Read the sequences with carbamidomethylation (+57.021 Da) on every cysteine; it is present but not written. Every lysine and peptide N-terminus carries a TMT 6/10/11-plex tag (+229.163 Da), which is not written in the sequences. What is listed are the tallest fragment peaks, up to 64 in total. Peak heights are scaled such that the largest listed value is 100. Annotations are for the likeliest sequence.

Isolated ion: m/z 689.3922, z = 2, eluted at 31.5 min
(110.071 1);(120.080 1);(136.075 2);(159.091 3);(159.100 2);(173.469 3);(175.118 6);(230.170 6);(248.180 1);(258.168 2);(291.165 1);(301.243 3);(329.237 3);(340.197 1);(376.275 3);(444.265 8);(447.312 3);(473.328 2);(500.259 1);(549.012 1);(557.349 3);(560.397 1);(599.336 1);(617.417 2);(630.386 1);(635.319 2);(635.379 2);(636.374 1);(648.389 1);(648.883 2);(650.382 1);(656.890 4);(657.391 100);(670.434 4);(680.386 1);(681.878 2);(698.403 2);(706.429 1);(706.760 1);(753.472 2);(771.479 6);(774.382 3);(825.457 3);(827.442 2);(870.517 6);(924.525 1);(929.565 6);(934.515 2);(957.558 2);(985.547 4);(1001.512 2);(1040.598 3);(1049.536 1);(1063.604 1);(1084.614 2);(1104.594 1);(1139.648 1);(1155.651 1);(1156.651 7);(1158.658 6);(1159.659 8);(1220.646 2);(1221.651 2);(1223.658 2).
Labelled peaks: 175.118: y(1), 934.515: y(7), 1049.536: y(8), 329.237: b(1), 444.265: b(2), 557.349: b(3), 670.434: b(4), 771.479: b(5), 957.558: b(6), 1104.594: b(7), 870.517: y(7)-CH4SO, 985.547: y(8)-CH4SO, 753.472: b(5)-H2O, 1040.598: b(7)-CH4SO, 301.243: a(1), 929.565: a(6), 657.391: p-CH4SO++, 680.386: p-H2O++, 159.091: immonium W, 230.170: tag ion
Interpretation: VDLLTWM[Oxidation]VR
P(correct): 0.99
Error: +0.7 ppm; Intensity explained: 65%; Bond coverage: 8 of 8; Taxon: Chaetomium thermophilum
Probable second peptide in the scan: GNPTVEVDVVTELGLHR [z=3] - 599.336: b(4), 698.403: b(5), 825.457: y(7), 827.442: b(6), 924.525: y(8)

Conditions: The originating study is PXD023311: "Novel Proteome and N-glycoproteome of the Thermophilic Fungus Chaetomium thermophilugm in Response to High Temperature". Taxon: Thermochaetoides thermophila. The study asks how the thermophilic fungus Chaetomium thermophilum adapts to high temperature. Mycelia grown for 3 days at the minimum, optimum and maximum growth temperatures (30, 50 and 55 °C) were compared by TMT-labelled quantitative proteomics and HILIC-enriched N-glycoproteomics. Recorded for this sample: strain: CGMCC 3.17990; material: mycelium; medium: CCM medium; time: 3 days growth; temperature: 30, 50 and 55 °C mixed in one TMT set; fraction: 15. Proteolysis was carried out with trypsin. Recorded with HCD fragmentation (instrument: Q Exactive Plus).